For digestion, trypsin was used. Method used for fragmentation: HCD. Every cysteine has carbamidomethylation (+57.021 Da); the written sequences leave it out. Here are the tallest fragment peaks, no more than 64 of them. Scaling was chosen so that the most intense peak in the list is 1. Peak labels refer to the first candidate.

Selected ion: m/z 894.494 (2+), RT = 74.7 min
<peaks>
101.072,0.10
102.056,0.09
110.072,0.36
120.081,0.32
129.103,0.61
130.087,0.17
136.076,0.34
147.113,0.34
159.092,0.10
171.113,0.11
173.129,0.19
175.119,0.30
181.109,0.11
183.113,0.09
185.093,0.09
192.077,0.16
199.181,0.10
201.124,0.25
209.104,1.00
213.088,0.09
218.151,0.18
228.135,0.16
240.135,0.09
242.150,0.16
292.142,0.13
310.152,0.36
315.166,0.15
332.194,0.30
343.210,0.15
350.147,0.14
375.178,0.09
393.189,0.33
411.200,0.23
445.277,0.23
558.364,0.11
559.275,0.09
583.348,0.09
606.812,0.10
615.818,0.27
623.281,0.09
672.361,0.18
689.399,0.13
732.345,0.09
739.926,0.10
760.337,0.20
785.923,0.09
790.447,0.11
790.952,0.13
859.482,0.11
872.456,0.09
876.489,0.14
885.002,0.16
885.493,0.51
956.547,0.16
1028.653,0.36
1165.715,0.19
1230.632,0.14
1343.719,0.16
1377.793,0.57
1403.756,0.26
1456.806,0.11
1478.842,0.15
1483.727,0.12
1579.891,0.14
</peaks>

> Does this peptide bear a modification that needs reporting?
Nope.

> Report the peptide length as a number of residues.
16 residues long.

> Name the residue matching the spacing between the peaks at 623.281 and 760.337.
Observed difference: 137.056. Matching residue: histidine (H). Residue mass: 137.059.

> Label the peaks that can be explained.
147.11 = y1 +K, 218.15 = y2 +A, 332.19 = y3 +N, 445.28 = y4 +L, 558.36 = y5 +L, 1028.65 = y9, 1165.72 = y10 +H, 1377.79 = y12 +PD, 689.40 = y12^2, 1478.84 = y13 +T, 739.93 = y13^2, 1579.89 = y14 +T, 790.45 = y14^2, 209.10 = b2 +AH, 310.15 = b3 +T, 411.20 = b4 +T, 623.28 = b6 +PD, 760.34 = b7 +H, 559.28 = b10^2 +PLF, 1230.63 = b11 +L, 615.82 = b11^2, 1343.72 = b12 +L, 672.36 = b12^2, 1456.81 = b13 +L, 785.92 = b14^2 +N, 129.10 = y1-H2O, 130.09 = y1-NH3, 201.12 = y2-NH3, 315.17 = y3-NH3, 292.14 = b3-H2O, 393.19 = b4-H2O, 606.81 = b11-H2O^2, 181.11 = a2, 732.35 = a7, 885.49 = p-H2O^2, 185.09 = internal-PD-CO, 213.09 = internal-PD, 228.14 = internal-LN, 350.15 = internal-PDH, 110.07 = immonium H, 120.08 = immonium F, 790.95 = y14^2+i

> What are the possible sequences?
AHTTPDHPLFLLLNAK, 0.99

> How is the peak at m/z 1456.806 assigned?
It is b13 at m/z 1456.806: the first 13 residues (AHTTPDHPLFLLL), charge 1+.

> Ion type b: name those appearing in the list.
b2, b3, b4, b6, b7, b10, b11, b12, b13 and b14.

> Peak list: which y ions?
y1, y2, y3, y4, y5, y9, y10, y12, y13 and y14.

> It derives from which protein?
Disco-interacting protein 2 homolog A (DIP2A, Q14689), residues 995 to 1010.